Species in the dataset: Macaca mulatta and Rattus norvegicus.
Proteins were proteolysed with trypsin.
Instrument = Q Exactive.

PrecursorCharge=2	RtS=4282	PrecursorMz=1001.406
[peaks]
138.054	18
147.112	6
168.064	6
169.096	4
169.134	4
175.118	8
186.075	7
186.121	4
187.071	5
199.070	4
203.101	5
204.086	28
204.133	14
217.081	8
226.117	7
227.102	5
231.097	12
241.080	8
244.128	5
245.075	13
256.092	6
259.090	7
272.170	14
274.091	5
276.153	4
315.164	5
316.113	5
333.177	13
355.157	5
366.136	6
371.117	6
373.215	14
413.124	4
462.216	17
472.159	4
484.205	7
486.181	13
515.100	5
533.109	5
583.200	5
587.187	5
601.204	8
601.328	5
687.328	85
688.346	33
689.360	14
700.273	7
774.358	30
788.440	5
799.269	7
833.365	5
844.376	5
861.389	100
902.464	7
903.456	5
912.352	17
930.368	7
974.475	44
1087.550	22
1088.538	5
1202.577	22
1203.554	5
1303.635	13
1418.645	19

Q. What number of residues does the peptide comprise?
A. Residues: 18.

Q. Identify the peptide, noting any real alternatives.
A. TES[Phospho]GEDTDLISSPQEEGK, 0.85

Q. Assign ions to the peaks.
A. 147.112 y1; 186.121 y2-H2O; 187.071 internal GE; 199.070 internal DT-H2O; 203.101 a2; 204.133 y2; 217.081 internal DT; 226.117 internal PQ; 231.097 b2; 241.080 internal EE-H2O; 245.075 internal ED; 259.090 internal EE; 315.164 y3-H2O; 316.113 internal EEG; 333.177 y3; 355.157 internal PQE; 462.216 y4; 484.205 internal PQEE; 486.181 b5-H3PO4; 601.204 b6-H3PO4; 687.328 y6; 774.358 y7; 844.376 y8-NH3; 861.389 y8; 930.368 b9-H3PO4; 974.475 y9; 1087.550 y10; 1202.577 y11; 1303.635 y12; 1418.645 y13

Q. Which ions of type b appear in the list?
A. b2.

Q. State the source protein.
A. Trans-golgi network protein 2 (TGOLN2, A0A1D5QHS8, Macaca mulatta), residues 276 to 293.

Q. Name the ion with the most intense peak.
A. At m/z 861.389 the ion is y8, which denotes the last 8 residues (SSPQEEGK), charge 1+.